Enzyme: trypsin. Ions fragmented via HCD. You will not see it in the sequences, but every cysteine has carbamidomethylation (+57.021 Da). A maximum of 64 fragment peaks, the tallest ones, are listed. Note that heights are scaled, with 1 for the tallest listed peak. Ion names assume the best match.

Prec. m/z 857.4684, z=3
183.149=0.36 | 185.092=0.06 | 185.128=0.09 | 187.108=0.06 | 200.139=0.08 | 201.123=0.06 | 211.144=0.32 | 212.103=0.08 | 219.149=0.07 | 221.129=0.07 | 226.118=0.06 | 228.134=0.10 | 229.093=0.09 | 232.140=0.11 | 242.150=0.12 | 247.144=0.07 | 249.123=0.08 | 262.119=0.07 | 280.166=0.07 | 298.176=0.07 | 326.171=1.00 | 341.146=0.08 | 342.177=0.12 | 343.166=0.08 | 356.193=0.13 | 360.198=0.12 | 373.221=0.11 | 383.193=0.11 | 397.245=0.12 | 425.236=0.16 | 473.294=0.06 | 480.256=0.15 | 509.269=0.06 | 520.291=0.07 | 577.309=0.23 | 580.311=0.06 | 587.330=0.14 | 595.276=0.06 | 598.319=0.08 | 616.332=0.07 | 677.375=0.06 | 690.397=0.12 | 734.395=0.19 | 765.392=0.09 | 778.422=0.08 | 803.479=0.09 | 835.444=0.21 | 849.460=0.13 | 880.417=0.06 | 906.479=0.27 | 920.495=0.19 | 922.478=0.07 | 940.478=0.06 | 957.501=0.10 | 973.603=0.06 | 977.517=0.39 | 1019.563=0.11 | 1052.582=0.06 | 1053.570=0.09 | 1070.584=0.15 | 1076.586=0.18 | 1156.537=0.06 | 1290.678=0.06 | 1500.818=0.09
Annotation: no assignments
Shortlist: no peptide assigned
Precursor neutral mass: 2569.383 Da